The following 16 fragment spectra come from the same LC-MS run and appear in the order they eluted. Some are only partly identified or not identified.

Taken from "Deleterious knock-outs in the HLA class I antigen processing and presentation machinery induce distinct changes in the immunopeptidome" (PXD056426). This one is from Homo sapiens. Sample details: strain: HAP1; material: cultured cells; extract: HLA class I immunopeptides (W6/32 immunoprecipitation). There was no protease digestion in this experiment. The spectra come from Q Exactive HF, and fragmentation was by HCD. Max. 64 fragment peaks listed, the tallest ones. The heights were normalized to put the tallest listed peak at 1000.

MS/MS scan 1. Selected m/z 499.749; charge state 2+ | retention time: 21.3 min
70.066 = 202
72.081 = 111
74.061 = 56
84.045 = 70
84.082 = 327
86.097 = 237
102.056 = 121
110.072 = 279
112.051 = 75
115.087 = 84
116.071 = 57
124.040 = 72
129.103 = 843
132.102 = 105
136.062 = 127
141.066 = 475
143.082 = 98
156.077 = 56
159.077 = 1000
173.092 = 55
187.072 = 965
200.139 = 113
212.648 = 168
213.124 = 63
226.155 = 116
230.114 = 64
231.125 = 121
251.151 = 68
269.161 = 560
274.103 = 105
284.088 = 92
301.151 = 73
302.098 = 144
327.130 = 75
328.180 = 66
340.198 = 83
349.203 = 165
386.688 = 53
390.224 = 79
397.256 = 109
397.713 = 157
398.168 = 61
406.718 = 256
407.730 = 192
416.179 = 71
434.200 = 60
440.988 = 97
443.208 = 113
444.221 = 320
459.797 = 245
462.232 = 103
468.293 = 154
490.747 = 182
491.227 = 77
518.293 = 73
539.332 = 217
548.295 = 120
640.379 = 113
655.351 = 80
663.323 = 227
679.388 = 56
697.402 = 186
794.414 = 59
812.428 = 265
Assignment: GEDGTAAKHL
ID confidence: secure
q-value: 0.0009
Assigned peaks: immonium T = 74.06, immonium E-H2O = 84.05, immonium K-NH3 = 84.08, immonium L/I = 86.10, immonium E = 102.06, immonium H = 110.07, internal-AA-CO = 115.09, y1 = 132.10, internal-AA = 143.08, a2 = 159.08, internal-TA = 173.09, b2 = 187.07, internal-AK = 200.14, internal-GTA = 230.11, y2-H2O = 251.15, y2 = 269.16, a3 = 274.10, b3-H2O = 284.09, internal-GTAA = 301.15, b3 = 302.10, y7-H2O²⁺ = 340.20, y7²⁺ = 349.20, y3 = 397.26, y8-H2O²⁺ = 397.71, y8²⁺ = 406.72, b9²⁺ = 434.20, y9-H2O²⁺ = 462.23, y4 = 468.29, p-H2O²⁺ = 490.75, y5 = 539.33, y6 = 640.38, y7-H2O = 679.39, y7 = 697.40, y8-H2O = 794.41, y8 = 812.43

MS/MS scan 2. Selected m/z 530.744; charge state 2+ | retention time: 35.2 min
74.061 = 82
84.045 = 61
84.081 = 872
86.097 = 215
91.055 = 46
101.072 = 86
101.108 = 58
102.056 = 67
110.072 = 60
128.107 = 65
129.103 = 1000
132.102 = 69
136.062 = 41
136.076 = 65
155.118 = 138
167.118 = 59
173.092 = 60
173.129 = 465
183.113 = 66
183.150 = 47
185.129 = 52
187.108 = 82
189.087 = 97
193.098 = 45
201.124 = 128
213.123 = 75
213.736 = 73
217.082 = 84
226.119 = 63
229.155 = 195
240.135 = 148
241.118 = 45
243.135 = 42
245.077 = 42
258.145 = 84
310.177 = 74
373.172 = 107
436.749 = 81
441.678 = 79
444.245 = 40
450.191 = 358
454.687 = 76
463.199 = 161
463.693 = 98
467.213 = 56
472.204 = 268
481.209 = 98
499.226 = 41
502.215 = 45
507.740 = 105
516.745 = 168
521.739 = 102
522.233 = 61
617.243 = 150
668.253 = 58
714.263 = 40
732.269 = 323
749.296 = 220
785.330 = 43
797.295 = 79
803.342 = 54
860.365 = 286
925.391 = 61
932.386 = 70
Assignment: TVGDEGADTPV
ID confidence: probable
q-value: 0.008
Assigned peaks: a1 = 74.06, immonium E-H2O = 84.05, immonium E = 102.06, a2 = 173.13, b2-H2O = 183.11, b2 = 201.12, b3-H2O = 240.14, b3 = 258.15, b4 = 373.17, b5 = 502.22, p-H2O²⁺ = 521.74, p-NH3²⁺ = 522.23, y8-H2O = 785.33, y8 = 803.34, y9 = 860.37, b10-H2O = 925.39

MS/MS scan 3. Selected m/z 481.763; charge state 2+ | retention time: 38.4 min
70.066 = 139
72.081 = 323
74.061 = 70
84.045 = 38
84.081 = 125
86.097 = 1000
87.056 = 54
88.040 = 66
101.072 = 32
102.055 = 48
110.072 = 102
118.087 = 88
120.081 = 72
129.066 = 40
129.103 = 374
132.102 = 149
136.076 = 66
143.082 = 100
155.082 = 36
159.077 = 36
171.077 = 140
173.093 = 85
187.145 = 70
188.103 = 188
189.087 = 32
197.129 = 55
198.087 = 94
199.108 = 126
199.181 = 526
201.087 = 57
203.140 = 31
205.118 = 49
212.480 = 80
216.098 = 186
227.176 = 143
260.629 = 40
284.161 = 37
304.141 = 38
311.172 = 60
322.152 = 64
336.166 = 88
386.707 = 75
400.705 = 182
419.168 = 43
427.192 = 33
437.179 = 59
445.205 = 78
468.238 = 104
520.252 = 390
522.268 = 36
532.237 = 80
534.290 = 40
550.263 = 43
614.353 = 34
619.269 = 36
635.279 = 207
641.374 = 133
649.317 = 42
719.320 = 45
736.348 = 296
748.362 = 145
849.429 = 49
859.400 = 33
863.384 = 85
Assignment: ILSDKNSSV
ID confidence: probable
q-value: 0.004
Assigned peaks: immonium V = 72.08, immonium K-NH3 = 84.08, immonium L/I = 86.10, immonium N = 87.06, immonium D = 88.04, y1 = 118.09, a2 = 199.18, y2 = 205.12, b2 = 227.18, internal-SDKN = 445.21, y5 = 534.29, y6 = 649.32, y7-NH3 = 719.32, y7 = 736.35, y8 = 849.43

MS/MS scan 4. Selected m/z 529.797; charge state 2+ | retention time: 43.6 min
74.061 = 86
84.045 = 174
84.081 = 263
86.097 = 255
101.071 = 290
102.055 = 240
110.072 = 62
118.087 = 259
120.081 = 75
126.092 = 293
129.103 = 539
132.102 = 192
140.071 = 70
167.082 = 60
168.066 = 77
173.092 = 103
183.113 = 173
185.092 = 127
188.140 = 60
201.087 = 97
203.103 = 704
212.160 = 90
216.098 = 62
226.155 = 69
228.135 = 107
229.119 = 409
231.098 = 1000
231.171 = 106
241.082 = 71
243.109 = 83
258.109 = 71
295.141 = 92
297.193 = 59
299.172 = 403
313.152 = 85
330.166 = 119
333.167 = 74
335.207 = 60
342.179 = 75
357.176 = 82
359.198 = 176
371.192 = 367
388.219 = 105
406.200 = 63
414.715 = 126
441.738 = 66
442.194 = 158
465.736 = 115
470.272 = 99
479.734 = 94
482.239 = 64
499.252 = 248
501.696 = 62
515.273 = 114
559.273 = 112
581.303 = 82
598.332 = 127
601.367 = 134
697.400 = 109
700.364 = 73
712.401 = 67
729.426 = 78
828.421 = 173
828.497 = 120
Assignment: TEVQKNQVL
ID confidence: secure
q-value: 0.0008
Assigned peaks: a1 = 74.06, immonium E-H2O = 84.05, immonium K-NH3 = 84.08, immonium L/I = 86.10, immonium Q = 101.07, immonium E = 102.06, y1 = 132.10, a2 = 203.10, b2 = 231.10, y2 = 231.17, b3 = 330.17, internal-NQV = 342.18, internal-EVQ = 357.18, b7-NH3²⁺ = 406.20, b7²⁺ = 414.72, y8-H2O²⁺ = 470.27, y5 = 601.37, b6 = 700.36, y6-NH3 = 712.40, y6 = 729.43, b7 = 828.42, y7 = 828.50

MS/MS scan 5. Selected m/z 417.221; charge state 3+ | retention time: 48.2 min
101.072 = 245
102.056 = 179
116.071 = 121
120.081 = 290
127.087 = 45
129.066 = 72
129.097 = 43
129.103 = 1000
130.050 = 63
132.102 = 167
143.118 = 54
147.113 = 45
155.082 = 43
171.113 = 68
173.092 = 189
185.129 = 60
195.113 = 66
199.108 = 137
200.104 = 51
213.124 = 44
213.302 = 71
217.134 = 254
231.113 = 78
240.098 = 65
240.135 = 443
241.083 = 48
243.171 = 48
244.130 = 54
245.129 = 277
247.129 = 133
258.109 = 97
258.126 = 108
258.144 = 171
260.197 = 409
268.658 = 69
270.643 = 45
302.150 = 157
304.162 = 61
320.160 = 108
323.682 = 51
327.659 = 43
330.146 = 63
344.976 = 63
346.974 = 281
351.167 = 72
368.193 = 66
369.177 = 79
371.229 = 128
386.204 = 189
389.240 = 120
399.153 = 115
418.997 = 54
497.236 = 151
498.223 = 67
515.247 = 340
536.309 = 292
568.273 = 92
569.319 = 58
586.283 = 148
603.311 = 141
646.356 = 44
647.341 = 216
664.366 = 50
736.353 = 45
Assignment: KEQEAQFEKL
ID confidence: secure
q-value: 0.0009
Assigned peaks: immonium Q = 101.07, immonium E = 102.06, immonium F = 120.08, y1 = 132.10, internal-AQ = 200.10, internal-EQ-H2O = 240.10, b2-H2O = 240.14, y2-NH3 = 243.17, internal-EQ = 258.11, b4²⁺ = 258.13, b2 = 258.14, y2 = 260.20, y4²⁺ = 268.66, y5-H2O²⁺ = 323.68, b3-H2O = 368.19, b3-NH3 = 369.18, y3-H2O = 371.23, b3 = 386.20, y3 = 389.24, b4-H2O = 497.24, b4-NH3 = 498.22, b4 = 515.25, y4 = 536.31, b5-H2O = 568.27, b5 = 586.28, y5-H2O = 646.36, y5-NH3 = 647.34, y5 = 664.37

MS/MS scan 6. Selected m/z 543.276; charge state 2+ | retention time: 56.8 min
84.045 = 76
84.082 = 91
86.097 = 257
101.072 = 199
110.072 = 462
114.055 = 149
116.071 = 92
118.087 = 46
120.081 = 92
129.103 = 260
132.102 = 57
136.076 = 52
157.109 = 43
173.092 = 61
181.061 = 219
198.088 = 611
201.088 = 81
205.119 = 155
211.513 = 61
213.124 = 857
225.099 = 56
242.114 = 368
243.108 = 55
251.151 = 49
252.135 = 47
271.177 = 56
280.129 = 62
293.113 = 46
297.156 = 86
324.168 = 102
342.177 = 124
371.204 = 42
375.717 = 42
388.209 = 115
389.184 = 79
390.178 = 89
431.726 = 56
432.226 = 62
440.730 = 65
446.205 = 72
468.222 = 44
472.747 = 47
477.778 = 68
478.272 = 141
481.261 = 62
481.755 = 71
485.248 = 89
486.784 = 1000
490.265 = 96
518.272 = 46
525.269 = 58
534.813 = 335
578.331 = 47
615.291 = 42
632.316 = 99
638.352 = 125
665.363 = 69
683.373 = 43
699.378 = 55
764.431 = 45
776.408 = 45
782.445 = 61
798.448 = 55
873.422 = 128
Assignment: (ac)-AQFGGQKNPP
ID confidence: favoured
Assigned peaks: immonium Q-NH3 = 84.05, immonium K-NH3 = 84.08, immonium Q = 101.07, b1 = 114.06, y1 = 116.07, immonium F = 120.08, y2 = 213.12, b2 = 242.11, internal-GGQ = 243.11, internal-QKN = 371.20, b3 = 389.18, internal-QFGG = 390.18, b4 = 446.21, b8 = 873.42

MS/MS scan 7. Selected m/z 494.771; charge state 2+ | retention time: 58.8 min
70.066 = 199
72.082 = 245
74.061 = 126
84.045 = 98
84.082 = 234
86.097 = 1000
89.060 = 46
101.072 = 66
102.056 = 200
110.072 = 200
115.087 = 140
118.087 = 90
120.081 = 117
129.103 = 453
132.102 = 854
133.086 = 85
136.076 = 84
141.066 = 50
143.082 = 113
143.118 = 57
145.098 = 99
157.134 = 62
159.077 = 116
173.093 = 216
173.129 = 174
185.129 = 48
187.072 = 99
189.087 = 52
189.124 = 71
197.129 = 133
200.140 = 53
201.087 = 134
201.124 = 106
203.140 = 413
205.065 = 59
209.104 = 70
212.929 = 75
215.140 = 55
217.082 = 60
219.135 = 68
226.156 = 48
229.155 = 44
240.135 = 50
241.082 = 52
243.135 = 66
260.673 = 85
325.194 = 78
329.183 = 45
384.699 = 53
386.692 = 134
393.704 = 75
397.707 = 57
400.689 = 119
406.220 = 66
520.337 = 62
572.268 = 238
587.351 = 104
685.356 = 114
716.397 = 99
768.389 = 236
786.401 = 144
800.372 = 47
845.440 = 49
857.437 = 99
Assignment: KEGQELTAL
ID confidence: secure
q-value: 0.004
Assigned peaks: immonium T = 74.06, immonium E-H2O = 84.05, immonium K-NH3 = 84.08, immonium L/I = 86.10, immonium Q = 101.07, immonium E = 102.06, y1 = 132.10, y2-H2O = 185.13, y2 = 203.14, b2-H2O = 240.14, b7-H2O²⁺ = 384.70, b7²⁺ = 393.70, b5 = 572.27, b6 = 685.36, b7-H2O = 768.39, b7 = 786.40, b8 = 857.44

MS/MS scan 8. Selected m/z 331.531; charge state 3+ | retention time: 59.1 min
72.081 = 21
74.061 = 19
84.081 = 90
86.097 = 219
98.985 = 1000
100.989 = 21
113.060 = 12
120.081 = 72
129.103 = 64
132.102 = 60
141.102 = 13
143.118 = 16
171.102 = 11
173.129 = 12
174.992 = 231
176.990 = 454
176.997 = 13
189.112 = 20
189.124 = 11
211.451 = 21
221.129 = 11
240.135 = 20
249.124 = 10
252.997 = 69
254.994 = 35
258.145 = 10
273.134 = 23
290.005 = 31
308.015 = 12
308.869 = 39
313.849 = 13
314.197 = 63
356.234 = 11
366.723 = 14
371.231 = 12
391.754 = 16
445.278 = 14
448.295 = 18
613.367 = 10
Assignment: KELGKFTGL
ID confidence: probable
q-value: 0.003
Assigned peaks: immonium T = 74.06, immonium K-NH3 = 84.08, immonium L/I = 86.10, immonium F = 120.08, y1 = 132.10, y2 = 189.12, b2-H2O = 240.14, b2 = 258.15, b3 = 371.23

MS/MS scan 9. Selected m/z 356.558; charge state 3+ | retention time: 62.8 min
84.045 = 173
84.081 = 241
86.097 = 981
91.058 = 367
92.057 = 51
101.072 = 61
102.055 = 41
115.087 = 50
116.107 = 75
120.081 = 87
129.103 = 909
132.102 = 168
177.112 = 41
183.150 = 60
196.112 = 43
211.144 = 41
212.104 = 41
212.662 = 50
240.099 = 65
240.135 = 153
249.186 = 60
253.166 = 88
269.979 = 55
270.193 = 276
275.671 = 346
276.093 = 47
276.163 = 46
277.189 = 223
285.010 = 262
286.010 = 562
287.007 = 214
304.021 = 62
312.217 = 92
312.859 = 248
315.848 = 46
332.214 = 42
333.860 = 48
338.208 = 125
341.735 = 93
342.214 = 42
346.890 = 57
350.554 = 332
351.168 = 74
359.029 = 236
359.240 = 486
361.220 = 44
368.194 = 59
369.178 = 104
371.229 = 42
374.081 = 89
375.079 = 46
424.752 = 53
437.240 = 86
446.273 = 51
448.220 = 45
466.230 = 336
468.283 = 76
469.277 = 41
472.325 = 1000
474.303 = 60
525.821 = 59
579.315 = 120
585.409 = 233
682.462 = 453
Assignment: QEKPLLRAL
ID confidence: secure
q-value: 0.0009
Assigned peaks: immonium E-H2O = 84.05, immonium K-NH3 = 84.08, immonium L/I = 86.10, a1 = 101.07, immonium E = 102.06, y1 = 132.10, internal-PL-CO = 183.15, internal-PL = 211.14, b2-H2O = 240.10, internal-LR = 270.19, y6²⁺ = 341.74, y3-NH3 = 342.21, p-H2O³⁺ = 350.55, y3 = 359.24, b3-H2O = 368.19, b3-NH3 = 369.18, b7-NH3²⁺ = 424.75, b4-NH3 = 466.23, internal-EKPL = 468.28, y4 = 472.33, b5-NH3 = 579.32, y5 = 585.41, y6 = 682.46

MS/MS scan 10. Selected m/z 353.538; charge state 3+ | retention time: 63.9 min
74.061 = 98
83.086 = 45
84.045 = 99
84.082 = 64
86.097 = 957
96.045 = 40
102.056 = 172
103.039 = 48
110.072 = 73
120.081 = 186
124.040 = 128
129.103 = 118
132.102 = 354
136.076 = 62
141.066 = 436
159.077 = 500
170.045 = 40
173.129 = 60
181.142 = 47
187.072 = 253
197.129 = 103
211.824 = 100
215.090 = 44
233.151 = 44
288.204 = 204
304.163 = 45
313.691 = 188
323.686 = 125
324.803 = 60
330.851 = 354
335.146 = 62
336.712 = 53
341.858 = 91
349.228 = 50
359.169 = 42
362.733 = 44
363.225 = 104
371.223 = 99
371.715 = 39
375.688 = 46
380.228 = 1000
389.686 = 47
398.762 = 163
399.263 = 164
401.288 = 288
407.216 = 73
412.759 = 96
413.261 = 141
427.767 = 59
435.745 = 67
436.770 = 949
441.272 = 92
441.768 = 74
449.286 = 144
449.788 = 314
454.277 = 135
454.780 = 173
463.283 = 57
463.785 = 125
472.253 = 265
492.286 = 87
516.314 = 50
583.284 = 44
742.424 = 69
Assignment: GELSRDLRL
ID confidence: secure
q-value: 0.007
Assigned peaks: immonium E-H2O = 84.05, immonium L/I = 86.10, immonium E = 102.06, y1 = 132.10, a2 = 159.08, b2 = 187.07, y2 = 288.20, y5²⁺ = 336.71, internal-SRD = 359.17, y6-H2O²⁺ = 371.22, y6-NH3²⁺ = 371.72, y6²⁺ = 380.23, y3 = 401.29, y7-H2O²⁺ = 427.77, y7²⁺ = 436.77, internal-LSRD = 472.25, y8-H2O²⁺ = 492.29, y4 = 516.31, y6-NH3 = 742.42

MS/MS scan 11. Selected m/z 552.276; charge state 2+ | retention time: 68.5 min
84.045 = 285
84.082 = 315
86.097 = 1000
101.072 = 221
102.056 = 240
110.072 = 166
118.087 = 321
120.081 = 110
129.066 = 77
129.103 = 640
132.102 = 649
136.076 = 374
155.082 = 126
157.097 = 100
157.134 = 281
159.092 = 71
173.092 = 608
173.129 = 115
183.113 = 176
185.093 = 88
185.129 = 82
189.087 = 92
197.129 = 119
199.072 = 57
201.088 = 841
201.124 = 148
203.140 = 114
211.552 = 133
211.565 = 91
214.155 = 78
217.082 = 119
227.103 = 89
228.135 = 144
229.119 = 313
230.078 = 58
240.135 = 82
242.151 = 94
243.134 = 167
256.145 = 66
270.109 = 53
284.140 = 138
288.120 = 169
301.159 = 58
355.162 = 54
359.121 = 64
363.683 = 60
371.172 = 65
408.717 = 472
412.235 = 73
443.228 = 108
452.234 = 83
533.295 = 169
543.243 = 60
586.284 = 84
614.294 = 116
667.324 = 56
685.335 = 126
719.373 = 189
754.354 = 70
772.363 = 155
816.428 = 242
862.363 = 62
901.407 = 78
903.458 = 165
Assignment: AESPWKDSAL
ID confidence: probable
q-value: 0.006
Assigned peaks: immonium E-H2O = 84.05, immonium K-NH3 = 84.08, immonium L/I = 86.10, immonium E = 102.06, y1 = 132.10, internal-SP-CO = 157.10, immonium W = 159.09, a2 = 173.09, internal-SP = 185.09, y2-H2O = 185.13, internal-ES-CO = 189.09, internal-ES-H2O = 199.07, b2 = 201.09, y2 = 203.14, internal-ES = 217.08, internal-PW-CO = 256.15, b3-H2O = 270.11, internal-PW = 284.14, b3 = 288.12, internal-SPW = 371.17, y7²⁺ = 408.72, internal-PWK = 412.24, y8-H2O²⁺ = 443.23, y8²⁺ = 452.23, y5 = 533.30, internal-PWKDS = 614.29, internal-PWKDSA = 685.34, y6 = 719.37, y7 = 816.43, b8 = 901.41, y8 = 903.46

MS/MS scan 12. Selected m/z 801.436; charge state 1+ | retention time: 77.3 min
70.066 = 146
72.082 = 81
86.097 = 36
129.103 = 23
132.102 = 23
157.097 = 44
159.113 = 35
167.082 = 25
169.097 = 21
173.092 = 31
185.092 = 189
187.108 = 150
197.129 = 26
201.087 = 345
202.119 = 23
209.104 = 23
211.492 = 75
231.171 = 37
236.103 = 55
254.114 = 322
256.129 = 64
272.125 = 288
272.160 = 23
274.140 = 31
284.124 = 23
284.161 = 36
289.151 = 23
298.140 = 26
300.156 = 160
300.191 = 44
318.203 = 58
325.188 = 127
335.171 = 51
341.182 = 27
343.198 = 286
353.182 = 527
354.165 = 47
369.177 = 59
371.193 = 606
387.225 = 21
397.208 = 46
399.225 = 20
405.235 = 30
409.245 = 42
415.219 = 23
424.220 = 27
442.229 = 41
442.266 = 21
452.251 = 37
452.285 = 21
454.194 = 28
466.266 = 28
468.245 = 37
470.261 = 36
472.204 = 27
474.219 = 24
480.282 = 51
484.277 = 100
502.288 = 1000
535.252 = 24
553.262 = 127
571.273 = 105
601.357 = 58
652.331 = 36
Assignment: AEVPSSVI
ID confidence: secure
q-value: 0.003
Assigned peaks: immonium P = 70.07, immonium V = 72.08, immonium L/I = 86.10, y1 = 132.10, a2 = 173.09, b2 = 201.09, y2 = 231.17, internal-PSS-H2O = 254.11, internal-SSV-H2O = 256.13, internal-PSS = 272.13, a3 = 272.16, internal-SSV = 274.14, internal-VPS = 284.16, b3 = 300.16, y3-H2O = 300.19, y3 = 318.20, internal-VPSS = 371.19, y4-H2O = 387.23, b4 = 397.21, y4 = 405.24, y5-H2O = 484.28, y5 = 502.29, b6-H2O = 553.26, b6 = 571.27, y6 = 601.36, b7-H2O = 652.33

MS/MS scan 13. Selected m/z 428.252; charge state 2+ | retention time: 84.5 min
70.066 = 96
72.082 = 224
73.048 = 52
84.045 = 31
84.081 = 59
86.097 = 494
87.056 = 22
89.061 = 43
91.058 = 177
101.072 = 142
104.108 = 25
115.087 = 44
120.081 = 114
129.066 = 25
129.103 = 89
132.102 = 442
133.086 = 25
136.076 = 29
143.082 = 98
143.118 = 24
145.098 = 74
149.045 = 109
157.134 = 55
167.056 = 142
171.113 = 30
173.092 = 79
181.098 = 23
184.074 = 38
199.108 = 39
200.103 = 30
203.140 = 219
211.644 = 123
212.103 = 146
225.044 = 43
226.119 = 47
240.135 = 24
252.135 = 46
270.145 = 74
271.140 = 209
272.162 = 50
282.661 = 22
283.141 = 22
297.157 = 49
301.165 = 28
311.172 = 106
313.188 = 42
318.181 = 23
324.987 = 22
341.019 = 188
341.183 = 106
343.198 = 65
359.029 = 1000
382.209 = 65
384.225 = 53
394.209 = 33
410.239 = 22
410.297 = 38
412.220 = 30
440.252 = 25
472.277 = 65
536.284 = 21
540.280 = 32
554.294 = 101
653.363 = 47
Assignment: TAVAPNVAL
ID confidence: probable
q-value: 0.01
Assigned peaks: immonium P = 70.07, immonium V = 72.08, immonium L/I = 86.10, immonium N = 87.06, y1 = 132.10, a2 = 145.10, b2 = 173.09, y2 = 203.14, b3 = 272.16, internal-APN = 283.14, internal-PNV = 311.17, b4 = 343.20, internal-VAPN = 382.21, b5 = 440.25, b6-H2O = 536.28, b6 = 554.29, b7 = 653.36

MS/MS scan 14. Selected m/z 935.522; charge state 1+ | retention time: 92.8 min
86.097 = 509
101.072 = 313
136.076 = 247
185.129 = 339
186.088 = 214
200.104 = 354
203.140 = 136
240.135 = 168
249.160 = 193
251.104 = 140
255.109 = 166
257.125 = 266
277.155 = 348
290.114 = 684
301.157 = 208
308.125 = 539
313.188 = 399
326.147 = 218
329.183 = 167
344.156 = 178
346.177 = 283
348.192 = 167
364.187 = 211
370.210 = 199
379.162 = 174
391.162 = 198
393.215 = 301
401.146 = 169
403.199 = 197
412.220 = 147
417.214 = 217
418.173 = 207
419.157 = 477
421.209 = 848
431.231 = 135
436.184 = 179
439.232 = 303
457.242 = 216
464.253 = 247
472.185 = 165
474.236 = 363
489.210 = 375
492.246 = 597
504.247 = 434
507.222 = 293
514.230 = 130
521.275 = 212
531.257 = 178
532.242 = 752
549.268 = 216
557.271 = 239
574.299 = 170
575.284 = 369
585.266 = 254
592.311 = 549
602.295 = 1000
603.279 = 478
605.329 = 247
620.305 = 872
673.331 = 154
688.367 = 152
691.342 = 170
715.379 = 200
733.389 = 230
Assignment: IAQGSYIAL
ID confidence: probable
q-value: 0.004
Assigned peaks: immonium L/I = 86.10, immonium Q = 101.07, immonium Y = 136.08, b2 = 185.13, y2 = 203.14, internal-AQG = 257.13, internal-GSY-H2O = 290.11, internal-GSY = 308.13, b3 = 313.19, internal-AQGS = 344.16, internal-SYI-H2O = 346.18, internal-YIA = 348.19, internal-SYI = 364.19, b4 = 370.21, internal-GSYI = 421.21, internal-QGSY = 436.18, b5-H2O = 439.23, b5 = 457.24, a6 = 592.31, b6-H2O = 602.30, b6-NH3 = 603.28, y6-H2O = 605.33, b6 = 620.31, b7-H2O = 715.38, b7 = 733.39

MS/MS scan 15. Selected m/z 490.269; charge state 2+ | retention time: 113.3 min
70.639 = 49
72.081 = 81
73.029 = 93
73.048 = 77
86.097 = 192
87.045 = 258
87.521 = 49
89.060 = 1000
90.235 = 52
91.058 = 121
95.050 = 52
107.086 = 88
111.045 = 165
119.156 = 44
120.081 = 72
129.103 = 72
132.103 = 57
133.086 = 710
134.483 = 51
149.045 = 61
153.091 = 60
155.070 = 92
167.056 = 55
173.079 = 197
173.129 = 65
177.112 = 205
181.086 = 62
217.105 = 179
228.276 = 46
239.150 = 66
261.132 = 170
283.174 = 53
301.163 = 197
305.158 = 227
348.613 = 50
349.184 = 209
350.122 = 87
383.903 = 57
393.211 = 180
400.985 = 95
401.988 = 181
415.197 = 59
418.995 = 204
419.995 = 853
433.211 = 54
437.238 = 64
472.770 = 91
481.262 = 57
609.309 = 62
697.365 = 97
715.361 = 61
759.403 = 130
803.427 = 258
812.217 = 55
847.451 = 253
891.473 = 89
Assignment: no reliable match

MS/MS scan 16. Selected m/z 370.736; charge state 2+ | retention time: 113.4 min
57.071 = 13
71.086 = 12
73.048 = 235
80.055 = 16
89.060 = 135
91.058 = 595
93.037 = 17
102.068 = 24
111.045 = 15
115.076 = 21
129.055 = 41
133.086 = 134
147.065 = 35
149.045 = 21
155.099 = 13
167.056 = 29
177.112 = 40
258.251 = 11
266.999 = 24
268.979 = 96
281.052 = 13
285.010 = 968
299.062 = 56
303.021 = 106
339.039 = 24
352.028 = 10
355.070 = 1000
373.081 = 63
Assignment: unassigned